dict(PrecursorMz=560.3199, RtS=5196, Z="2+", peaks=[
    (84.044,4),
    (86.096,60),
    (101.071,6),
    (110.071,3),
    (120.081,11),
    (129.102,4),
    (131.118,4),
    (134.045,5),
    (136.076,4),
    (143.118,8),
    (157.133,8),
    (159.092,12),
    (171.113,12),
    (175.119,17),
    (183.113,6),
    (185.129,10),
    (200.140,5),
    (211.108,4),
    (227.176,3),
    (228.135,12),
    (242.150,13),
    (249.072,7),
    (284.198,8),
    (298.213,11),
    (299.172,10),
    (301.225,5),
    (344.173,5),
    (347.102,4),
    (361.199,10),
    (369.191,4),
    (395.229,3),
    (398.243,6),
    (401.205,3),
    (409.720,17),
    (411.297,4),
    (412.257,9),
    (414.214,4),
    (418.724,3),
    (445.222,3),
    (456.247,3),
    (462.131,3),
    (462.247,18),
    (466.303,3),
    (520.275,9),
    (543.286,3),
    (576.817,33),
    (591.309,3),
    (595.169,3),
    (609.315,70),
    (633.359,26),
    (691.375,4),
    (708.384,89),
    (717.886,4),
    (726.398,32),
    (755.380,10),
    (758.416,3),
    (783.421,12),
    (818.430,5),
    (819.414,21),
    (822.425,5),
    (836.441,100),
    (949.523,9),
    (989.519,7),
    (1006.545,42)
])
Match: LGIQVFTWR
Certainty: 99%
Close rivals: none close
PTMs: none | Chemical formula: C54H82N14O12 | Monoisotopic mass: 1118.6237 Da | Matched intensity: 71% | Precursor neutral mass: 1118.625 Da | Residues whose order the peaks leave open: none
Peak labels: [(836.441, "y6"), (708.384, "y5"), (609.315, "y4"), (86.096, "immonium L/I"), (1006.545, "y8"), (819.414, "y6-17"), (462.247, "y3"), (175.119, "y1"), (409.720, "y6-18^2"), (242.150, "internal IQ"), (228.135, "internal QV"), (159.092, "immonium W"), (171.113, "b2"), (120.081, "immonium F"), (361.199, "y2"), (299.172, "internal GIQ"), (949.523, "y7"), (412.257, "b4"), (284.198, "b3"), (143.118, "a2"), (989.519, "y8-17"), (101.071, "immonium Q"), (398.243, "internal GIQV"), (344.173, "y2-17"), (818.430, "y6-18"), (200.140, "internal QV-28"), (84.044, "immonium Q-17"), (445.222, "y3-17"), (418.724, "y6^2"), (591.309, "y4-18"), (395.229, "b4-17")]

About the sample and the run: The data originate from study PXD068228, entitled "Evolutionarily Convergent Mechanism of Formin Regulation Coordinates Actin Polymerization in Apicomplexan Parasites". Sample from Toxoplasma gondii ME49. The sample: strain: ME49; extract: in-gel tryptic digest. Proteins were cut into peptides with trypsin. Data acquired on Orbitrap Eclipse.